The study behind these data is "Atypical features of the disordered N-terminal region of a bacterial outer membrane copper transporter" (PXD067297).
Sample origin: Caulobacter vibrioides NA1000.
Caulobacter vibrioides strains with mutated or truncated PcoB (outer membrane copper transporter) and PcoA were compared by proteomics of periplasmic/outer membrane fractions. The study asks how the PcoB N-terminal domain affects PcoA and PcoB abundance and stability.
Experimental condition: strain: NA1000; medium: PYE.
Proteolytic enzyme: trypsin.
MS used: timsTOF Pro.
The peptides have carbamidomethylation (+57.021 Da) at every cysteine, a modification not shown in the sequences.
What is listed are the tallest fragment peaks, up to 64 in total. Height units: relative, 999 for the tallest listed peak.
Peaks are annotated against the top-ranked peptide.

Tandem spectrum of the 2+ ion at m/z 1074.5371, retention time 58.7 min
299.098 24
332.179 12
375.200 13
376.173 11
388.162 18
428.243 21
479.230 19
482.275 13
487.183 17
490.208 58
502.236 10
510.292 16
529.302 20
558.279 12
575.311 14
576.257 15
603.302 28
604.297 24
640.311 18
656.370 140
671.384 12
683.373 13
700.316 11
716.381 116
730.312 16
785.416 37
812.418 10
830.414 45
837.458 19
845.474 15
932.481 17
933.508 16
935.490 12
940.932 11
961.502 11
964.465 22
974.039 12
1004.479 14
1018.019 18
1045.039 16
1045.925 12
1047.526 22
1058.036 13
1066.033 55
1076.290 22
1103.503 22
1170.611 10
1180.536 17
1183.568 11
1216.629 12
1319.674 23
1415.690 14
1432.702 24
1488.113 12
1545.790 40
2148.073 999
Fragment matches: [(375.200, "y3 +AER"), (656.370, "y6 +PAI"), (785.416, "y7 +E"), (932.481, "y8 +F"), (1432.702, "y13"), (1545.790, "y14 +L"), (490.208, "b5"), (603.302, "b6 +I"), (716.381, "b7 +L"), (830.414, "b8 +N"), (1103.503, "b11 +GDT"), (1415.690, "y13-NH3"), (812.418, "b8-H2O"), (1066.033, "prec-NH3++"), (2148.073, "prec")]
Best hit: GGPFMILNGDTLFEPAIAER, probability 90%
PTMs: none | Formula: C97H150N24O29S | Bond coverage: 9 of 19 | From protein: Nucleotidyltransferase family protein (CCNA_01210, A0A0H3C7D9) | Neutral mass: 2147.060 Da